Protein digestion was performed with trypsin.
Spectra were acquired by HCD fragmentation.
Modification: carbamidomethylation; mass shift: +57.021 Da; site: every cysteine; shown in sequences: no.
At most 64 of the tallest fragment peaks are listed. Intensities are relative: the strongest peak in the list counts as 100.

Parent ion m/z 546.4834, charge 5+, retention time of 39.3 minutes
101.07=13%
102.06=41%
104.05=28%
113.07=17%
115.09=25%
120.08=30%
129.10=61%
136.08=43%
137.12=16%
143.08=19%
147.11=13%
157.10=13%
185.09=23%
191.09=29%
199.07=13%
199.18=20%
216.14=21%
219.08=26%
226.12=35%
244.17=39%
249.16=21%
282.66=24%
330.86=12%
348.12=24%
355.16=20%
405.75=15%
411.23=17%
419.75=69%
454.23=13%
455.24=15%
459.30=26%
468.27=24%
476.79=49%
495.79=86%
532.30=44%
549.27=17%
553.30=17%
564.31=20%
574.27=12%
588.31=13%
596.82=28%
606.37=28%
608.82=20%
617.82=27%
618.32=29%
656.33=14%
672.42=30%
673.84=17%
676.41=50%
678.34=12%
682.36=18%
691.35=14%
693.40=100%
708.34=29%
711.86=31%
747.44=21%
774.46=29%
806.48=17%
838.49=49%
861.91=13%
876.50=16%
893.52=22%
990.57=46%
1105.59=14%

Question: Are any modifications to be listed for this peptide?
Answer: The answer is no.

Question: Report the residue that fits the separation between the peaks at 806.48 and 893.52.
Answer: A gap of 87.04 fits serine (S), residue mass 87.03.

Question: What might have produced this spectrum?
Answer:
#1 KQKPQEVPQENGMEDPSISFSKPK, probability 99%

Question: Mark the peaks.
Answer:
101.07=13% [imm. Q]
102.06=41% [imm. E]
104.05=28% [imm. M]
113.07=17% [unknown]
115.09=25% [unknown]
120.08=30% [imm. F]
129.10=61% [y_1-H2O]
136.08=43% [unknown]
137.12=16% [unknown]
143.08=19% [unknown]
147.11=13% [y_1]
157.10=13% [int. PS-CO]
185.09=23% [int. PS]
191.09=29% [unknown]
199.07=13% [unknown]
199.18=20% [unknown]
216.14=21% [int. SK]
219.08=26% [unknown]
226.12=35% [int. PQ]
244.17=39% [y_2]
249.16=21% [unknown]
282.66=24% [unknown]
330.86=12% [y_9+++]
348.12=24% [unknown]
355.16=20% [int. PQE]
405.75=15% [unknown]
411.23=17% [b_7-NH3++]
419.75=69% [b_7++]
454.23=13% [unknown]
455.24=15% [b_12+++]
459.30=26% [y_4]
468.27=24% [b_8++]
476.79=49% [unknown]
495.79=86% [y_9++]
532.30=44% [b_9++]
549.27=17% [unknown]
553.30=17% [y_10++]
564.31=20% [unknown]
574.27=12% [unknown]
588.31=13% [b_10-NH3++]
596.82=28% [b_10++]
606.37=28% [y_5]
608.82=20% [y_11-H2O++]
617.82=27% [y_11++]
618.32=29% [y_11++ iso1]
656.33=14% [unknown]
672.42=30% [unknown]
673.84=17% [b_12-NH3++]
676.41=50% [unknown]
678.34=12% [unknown]
682.36=18% [b_12++]
691.35=14% [unknown]
693.40=100% [y_6]
708.34=29% [b_19+++]
711.86=31% [y_13++]
747.44=21% [unknown]
774.46=29% [unknown]
806.48=17% [y_7]
838.49=49% [b_7]
861.91=13% [unknown]
876.50=16% [y_8-NH3]
893.52=22% [y_8]
990.57=46% [y_9]
1105.59=14% [y_10]